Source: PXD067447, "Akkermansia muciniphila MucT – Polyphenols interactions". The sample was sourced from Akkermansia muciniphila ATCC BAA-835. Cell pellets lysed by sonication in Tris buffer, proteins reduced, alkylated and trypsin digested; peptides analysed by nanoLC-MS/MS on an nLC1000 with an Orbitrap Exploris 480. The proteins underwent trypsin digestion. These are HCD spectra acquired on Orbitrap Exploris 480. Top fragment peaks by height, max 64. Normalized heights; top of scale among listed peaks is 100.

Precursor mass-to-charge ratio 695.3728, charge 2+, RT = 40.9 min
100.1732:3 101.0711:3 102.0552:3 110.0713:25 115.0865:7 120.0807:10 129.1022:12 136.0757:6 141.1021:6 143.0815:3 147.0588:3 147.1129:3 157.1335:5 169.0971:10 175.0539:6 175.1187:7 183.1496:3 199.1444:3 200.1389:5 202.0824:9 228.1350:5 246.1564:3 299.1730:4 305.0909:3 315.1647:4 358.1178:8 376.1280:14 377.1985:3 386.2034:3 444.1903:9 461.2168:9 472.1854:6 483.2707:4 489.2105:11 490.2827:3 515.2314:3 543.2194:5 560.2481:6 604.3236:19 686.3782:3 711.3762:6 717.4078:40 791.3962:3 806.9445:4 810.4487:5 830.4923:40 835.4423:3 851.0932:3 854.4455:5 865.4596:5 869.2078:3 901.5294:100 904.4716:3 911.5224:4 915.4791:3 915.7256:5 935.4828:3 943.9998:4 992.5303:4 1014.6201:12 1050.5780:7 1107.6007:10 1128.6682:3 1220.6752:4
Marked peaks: [(901.5294, "y8"), (717.4078, "y6"), (830.4923, "y7"), (604.3236, "y5"), (376.1280, "b4"), (1014.6201, "y9"), (489.2105, "b5"), (461.2168, "a5"), (202.0824, "SN internal"), (358.1178, "b4-H2O"), (175.1187, "y1"), (175.0539, "b2"), (472.1854, "b5-NH3"), (560.2481, "b6"), (228.1350, "NI internal"), (543.2194, "b6-NH3"), (200.1389, "NI-CO internal"), (299.1730, "NIA internal"), (315.1647, "SNI internal"), (147.0588, "a2"), (246.1564, "y2"), (377.1985, "y3"), (490.2827, "y4"), (1128.6682, "y10"), (305.0909, "CSN internal"), (386.2034, "SNIA internal")]
Best match: ACSNIAILNLMAR
Estimated confidence: 0.99
Modified residues: none
Calculated monoisotopic mass: 1388.7268 Da
Bond coverage: 11 of 12
Species: Akkermansia muciniphila
Precursor neutral mass: 1388.731 Da